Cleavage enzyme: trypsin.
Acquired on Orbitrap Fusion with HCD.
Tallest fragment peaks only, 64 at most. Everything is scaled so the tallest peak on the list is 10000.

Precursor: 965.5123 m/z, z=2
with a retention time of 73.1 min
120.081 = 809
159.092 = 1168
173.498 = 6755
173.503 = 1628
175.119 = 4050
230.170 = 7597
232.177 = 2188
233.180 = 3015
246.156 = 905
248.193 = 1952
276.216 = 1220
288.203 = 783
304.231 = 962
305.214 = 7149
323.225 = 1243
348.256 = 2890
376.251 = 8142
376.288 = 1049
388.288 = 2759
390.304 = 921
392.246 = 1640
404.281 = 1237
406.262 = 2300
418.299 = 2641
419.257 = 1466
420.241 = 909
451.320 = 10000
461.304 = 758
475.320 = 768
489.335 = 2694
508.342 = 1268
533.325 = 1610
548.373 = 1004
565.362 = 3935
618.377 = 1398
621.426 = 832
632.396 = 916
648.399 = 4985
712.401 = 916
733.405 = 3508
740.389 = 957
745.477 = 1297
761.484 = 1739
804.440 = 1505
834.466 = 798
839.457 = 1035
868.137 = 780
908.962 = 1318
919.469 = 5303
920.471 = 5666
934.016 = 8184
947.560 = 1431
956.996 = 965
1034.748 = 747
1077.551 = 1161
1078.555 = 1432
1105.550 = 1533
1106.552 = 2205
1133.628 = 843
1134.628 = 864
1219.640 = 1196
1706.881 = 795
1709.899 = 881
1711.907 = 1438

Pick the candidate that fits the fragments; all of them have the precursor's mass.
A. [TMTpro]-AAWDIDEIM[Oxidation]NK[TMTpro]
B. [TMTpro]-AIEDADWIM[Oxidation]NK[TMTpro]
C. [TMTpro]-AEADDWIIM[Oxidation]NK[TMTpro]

Option B. Match counts for b and y ions: 5 for A, 10 for B and 5 for C.

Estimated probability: 0.99
Annotated peaks:
451.32  y1
565.36  y2
712.40  y3
376.25  b1
489.34  b2
618.38  b3
733.41  b4
804.44  b5
919.47  b6
1105.55  b7
648.40  y3-CH4SO
761.48  y4-CH4SO
947.56  y5-CH4SO
1133.63  y7-CH4SO
348.26  a1
1077.55  a7
957.00  parent-NH3^2+
159.09  imm. W
305.21  cleaved tag
920.47  b6 iso1
1078.56  a7 iso1
1134.63  y7-CH4SO iso1